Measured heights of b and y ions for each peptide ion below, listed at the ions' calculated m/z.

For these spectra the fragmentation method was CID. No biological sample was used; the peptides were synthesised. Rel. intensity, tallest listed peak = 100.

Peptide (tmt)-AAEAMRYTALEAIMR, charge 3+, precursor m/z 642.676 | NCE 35
301.207(6) <b1>
306.159(2) <y2>
372.244(6) <b2>
402.226(1) <y7^2+>
419.243(2) <y3>
430.237(21) <b6^2+>
490.281(31) <y4>
501.287(32) <b3>
511.768(4) <b7^2+>
562.292(6) <b8^2+>
572.324(22) <b4>
597.811(6) <b9^2+>
612.332(3) <y10^2+>
619.323(13) <y5>
654.353(16) <b10^2+>
677.852(3) <y11^2+>
703.365(11) <b5>
713.371(72) <y12^2+>
718.874(94) <b11^2+>
732.407(16) <y6>
754.392(100) <b12^2+>
777.892(4) <y13^2+>
803.444(17) <y7>
810.935(50) <b13^2+>
813.411(16) <y14^2+>
876.455(28) <b14^2+>
904.492(12) <y8>
1067.555(15) <y9>
1507.778(1) <b12>

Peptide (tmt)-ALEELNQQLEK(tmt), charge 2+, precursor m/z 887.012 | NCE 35
301.207(29) <b1>
376.276(59) <y1>
414.291(33) <b2>
505.318(41) <y2>
543.334(70) <b3>
618.402(48) <y3>
672.377(100) <b4>
746.461(34) <y4>
785.461(59) <b5>
874.520(11) <y5>
899.504(42) <b6>
988.562(77) <y6>
1027.562(41) <b7>
1101.646(60) <y7>
1155.621(41) <b8>
1230.689(53) <y8>
1268.705(31) <b9>
1359.732(33) <y9>
1397.747(49) <b10>
1472.816(29) <y10>

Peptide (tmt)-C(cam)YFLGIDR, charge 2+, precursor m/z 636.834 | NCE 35
230.629(15) <y4^2+>
290.146(3) <y2>
390.201(25) <b1>
403.230(2) <y3>
460.251(13) <y4>
553.264(25) <b2>
573.336(13) <y5>
700.333(49) <b3>
720.404(19) <y6>
813.417(44) <b4>
870.438(57) <b5>
883.467(37) <y7>
983.522(29) <b6>
1098.549(100) <b7>

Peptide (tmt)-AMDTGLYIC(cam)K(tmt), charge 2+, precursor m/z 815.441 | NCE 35
301.207(11) <b1>
376.276(29) <y1>
432.248(14) <b2>
463.273(2) <y5^2+>
536.306(38) <y2>
547.275(100) <b3>
599.821(2) <y8^2+>
648.322(17) <b4>
649.390(30) <y3>
705.344(24) <b5>
818.428(8) <b6>
925.538(13) <y5>
981.491(28) <b7>
982.559(23) <y6>
1083.607(94) <y7>
1094.575(24) <b8>
1198.634(21) <y8>
1254.606(9) <b9>
1329.674(17) <y9>

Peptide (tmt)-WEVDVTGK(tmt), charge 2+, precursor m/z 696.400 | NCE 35
374.724(1) <y5^2+>
376.276(9) <y1>
416.250(19) <b1>
424.258(1) <y6^2+>
433.297(19) <y2>
488.779(2) <y7^2+>
534.345(35) <y3>
545.292(49) <b2>
633.413(88) <y4>
644.361(24) <b3>
748.440(33) <y5>
759.387(100) <b4>
847.509(35) <y6>
858.456(19) <b5>
959.504(13) <b6>
976.551(33) <y7>
1016.525(5) <b7>

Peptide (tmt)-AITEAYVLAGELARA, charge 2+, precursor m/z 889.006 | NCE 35
301.207(25) <b1>
317.193(2) <y3>
344.193(7) <y7^2+>
400.735(1) <y8^2+>
414.291(12) <b2>
430.277(13) <y4>
515.339(8) <b3>
531.801(2) <y10^2+>
559.320(2) <y5>
567.319(2) <y11^2+>
616.341(21) <y6>
631.841(3) <y12^2+>
644.382(26) <b4>
682.364(2) <y13^2+>
687.378(38) <y7>
715.419(36) <b5>
738.906(10) <y14^2+>
800.462(35) <y8>
844.483(100) <b14^2+>
878.482(16) <b6>
899.531(14) <y9>
977.551(43) <b7>
1062.594(38) <y10>
1090.635(38) <b8>
1133.631(24) <y11>
1161.672(17) <b9>
1218.693(5) <b10>
1262.674(10) <y12>
1347.736(10) <b11>
1363.722(27) <y13>
1460.820(3) <b12>
1476.806(37) <y14>
1531.857(3) <b13>